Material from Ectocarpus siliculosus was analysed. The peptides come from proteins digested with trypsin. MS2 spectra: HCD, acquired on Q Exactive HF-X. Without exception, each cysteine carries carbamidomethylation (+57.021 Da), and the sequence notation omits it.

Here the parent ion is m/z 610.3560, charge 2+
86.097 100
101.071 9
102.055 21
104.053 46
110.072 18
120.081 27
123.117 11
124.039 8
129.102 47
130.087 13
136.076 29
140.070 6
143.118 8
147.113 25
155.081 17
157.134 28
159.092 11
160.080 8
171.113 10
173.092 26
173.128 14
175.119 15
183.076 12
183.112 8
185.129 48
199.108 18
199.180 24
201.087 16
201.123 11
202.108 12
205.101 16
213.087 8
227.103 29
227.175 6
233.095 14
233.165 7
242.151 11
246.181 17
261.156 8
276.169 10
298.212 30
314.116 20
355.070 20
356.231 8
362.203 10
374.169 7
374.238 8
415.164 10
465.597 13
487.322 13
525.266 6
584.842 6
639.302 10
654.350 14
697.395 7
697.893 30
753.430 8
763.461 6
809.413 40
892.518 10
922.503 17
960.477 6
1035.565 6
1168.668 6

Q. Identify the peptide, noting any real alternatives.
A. ALLIGINYTGGK (0.99)

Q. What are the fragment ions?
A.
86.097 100 L/I immonium
101.071 9 ?
102.055 21 ?
104.053 46 ?
110.072 18 ?
120.081 27 ?
123.117 11 ?
124.039 8 ?
129.102 47 y1-H2O+
130.087 13 y1-NH3+
136.076 29 Y immonium
140.070 6 ?
143.118 8 ?
147.113 25 y1+
155.081 17 ?
157.134 28 a2+
159.092 11 ?
160.080 8 ?
171.113 10 ?
173.092 26 ?
173.128 14 ?
175.119 15 ?
183.076 12 ?
183.112 8 ?
185.129 48 b2+
199.108 18 ?
199.180 24 ?
201.087 16 ?
201.123 11 ?
202.108 12 ?
205.101 16 ?
213.087 8 ?
227.103 29 ?
227.175 6 ?
233.095 14 ?
233.165 7 ?
242.151 11 ?
246.181 17 ?
261.156 8 y3+
276.169 10 ?
298.212 30 b3+
314.116 20 ?
355.070 20 ?
356.231 8 ?
362.203 10 y4+
374.169 7 ?
374.238 8 ?
415.164 10 ?
465.597 13 ?
487.322 13 ?
525.266 6 y5+
584.842 6 ?
639.302 10 ?
654.350 14 ?
697.395 7 ?
697.893 30 ?
753.430 8 ?
763.461 6 ?
809.413 40 y8+
892.518 10 ?
922.503 17 y9+
960.477 6 ?
1035.565 6 ?
1168.668 6 ?